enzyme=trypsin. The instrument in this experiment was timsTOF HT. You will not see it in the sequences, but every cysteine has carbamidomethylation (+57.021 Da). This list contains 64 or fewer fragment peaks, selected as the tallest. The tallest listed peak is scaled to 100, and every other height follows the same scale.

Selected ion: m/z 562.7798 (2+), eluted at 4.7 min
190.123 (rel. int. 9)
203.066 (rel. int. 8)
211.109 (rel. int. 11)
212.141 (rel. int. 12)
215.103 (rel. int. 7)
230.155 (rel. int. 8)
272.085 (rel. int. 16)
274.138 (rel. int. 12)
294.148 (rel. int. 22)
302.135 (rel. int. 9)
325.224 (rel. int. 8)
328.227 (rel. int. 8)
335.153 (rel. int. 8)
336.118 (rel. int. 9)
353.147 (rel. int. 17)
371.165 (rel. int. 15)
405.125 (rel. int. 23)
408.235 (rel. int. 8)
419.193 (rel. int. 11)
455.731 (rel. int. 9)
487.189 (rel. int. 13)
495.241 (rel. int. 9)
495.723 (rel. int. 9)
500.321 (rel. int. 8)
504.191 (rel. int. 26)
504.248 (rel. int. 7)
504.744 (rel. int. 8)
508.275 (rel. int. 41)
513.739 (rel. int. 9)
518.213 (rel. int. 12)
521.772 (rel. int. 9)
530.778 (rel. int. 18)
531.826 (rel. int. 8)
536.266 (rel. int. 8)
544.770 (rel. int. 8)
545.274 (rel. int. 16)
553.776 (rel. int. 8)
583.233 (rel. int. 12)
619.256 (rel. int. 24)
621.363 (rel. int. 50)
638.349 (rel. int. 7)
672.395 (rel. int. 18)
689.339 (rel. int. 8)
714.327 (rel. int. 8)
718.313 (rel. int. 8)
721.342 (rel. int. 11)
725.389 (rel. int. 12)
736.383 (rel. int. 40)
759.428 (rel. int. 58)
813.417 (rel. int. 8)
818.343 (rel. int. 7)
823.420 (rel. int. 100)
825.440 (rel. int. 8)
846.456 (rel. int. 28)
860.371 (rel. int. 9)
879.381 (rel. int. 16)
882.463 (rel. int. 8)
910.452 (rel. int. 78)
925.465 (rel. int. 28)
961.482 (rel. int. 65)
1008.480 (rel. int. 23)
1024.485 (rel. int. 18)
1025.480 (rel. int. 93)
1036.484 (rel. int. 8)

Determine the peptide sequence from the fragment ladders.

Precursor (2+) at m/z 562.7798: neutral mass 1123.545 Da.

y-ion series, C-terminus onward, starting at 19.018 (water plus a proton):
y2 294.148: +275.130 = possibly F + Q, or K + M(+15.99)
y4 508.275: +214.127 = possibly L/I + T
y5 621.363: +113.088 = L/I
y6 736.383: +115.020 = D
y7 823.420: +87.037 = S
y8 910.452: +87.032 = S
y9 1025.480: +115.028 = a gap consistent with D
Last y ion to whole peptide (MH+): 99.07 = V

With a proton (1.007) as the starting point, the b ladder from the N-terminus reads:
b2 215.103: +214.096 = possibly D + V
b3 302.135: +87.032 = S
b5 504.191: +202.056 = possibly D + S
b7 718.313: +214.122 = possibly L/I + T
End of the b ladder to MH+ - H2O: 388.23 = a gap that this step does not resolve

Across the two ladders, b 718.313 to the complement of y 508.275: 101.03 = T
Across the two ladders, b 718.313 to the complement of y 294.148: 113.10 = L/I

That gives V(115.028 Da)SSDLTL(275.130 Da); these steps do not settle the rest. Leu and Ile weigh the same, so both are written L.

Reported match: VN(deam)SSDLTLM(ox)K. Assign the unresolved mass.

115.028 Da is N(deam), whose residues add up to 115.027.
275.130 Da is M(ox)K, whose residues add up to 275.130.
Its calculated mass is 1123.543 Da, and the precursor gives 1123.545.

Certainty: secure, 99%
Ion assignments: y2 (294.148) | y4 (508.275) | y5 (621.363) | y6 (736.383) | y7 (823.420) | y8 (910.452) | y8(2+) (455.731) | y9 (1025.480) | b2 (215.103) | b3 (302.135) | b5 (504.191) | b7 (718.313) | y6-CH4SO (672.395) | y8-CH4SO (846.456) | y9-CH4SO (961.482) | a3 (274.138) | precursor-CH4SO(2+) (530.778) | precursor-H2O(2+) (553.776) | internal N(deam)S (203.066) | internal N(deam)SSD (405.125)